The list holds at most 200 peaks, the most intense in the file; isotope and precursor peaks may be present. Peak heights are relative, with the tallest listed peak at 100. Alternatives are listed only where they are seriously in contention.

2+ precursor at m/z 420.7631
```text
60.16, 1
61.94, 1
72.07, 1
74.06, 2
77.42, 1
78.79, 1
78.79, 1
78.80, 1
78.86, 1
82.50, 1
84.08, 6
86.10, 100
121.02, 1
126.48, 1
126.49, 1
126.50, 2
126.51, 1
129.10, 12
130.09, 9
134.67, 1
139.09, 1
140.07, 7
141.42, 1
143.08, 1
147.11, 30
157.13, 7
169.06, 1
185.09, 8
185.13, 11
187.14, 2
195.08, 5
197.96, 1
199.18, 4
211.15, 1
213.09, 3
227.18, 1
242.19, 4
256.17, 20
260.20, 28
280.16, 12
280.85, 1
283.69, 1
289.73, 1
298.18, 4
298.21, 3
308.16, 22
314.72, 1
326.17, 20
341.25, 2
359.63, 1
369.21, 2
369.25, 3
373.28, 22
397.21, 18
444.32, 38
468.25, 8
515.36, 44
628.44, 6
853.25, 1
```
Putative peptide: [Gln->pyro-Glu]-QTLAALLK
Confidence in the match: confident, 99%
Alternatives: n/a
PTMs: cyclisation to pyroglutamate on the N-terminus
Formula: C39H69N9O11
Calculated mass: 839.5117 Da
Precursor error: -0.0 ppm
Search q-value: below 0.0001
Organism: Sordaria macrospora
Measured neutral mass: 839.512 Da
Order not fixed by the main ion series: Q1-T2
Peak assignments: y(1) = 147.11; y(2) = 260.20; y(3) = 373.28; y(4) = 444.32; y(5) = 515.36; y(6) = 628.44; y(6)^2 = 314.72; b(2) = 213.09; b(3) = 326.17; b(4) = 397.21; b(5) = 468.25; y(1)-H2O = 129.10; y(1)-NH3 = 130.09; y(2)-H2O = 242.19; b(2)-H2O = 195.08; b(3)-H2O = 308.16; a(2) = 185.09; a(3) = 298.18; int(AA) = 143.08; int(LA-CO) = 157.13; int(LA) = 185.13; int(LL-CO) = 199.18; int(LL) = 227.18; int(LAA) = 256.17; int(ALL) = 298.21; int(LAAL) = 369.25; immonium T = 74.06; immonium K-NH3 = 84.08; immonium L/I = 86.10

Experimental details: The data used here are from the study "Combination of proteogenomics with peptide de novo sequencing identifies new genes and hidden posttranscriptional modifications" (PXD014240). Species of origin: Sordaria macrospora. Conditions of this sample: strain: R19027 (wild type); genotype: wild type; genome: PRJNA391581; material: mycelium; time: 7 days; medium: BMM liquid medium; method: trypsin digestion, pH 8. enzyme=trypsin.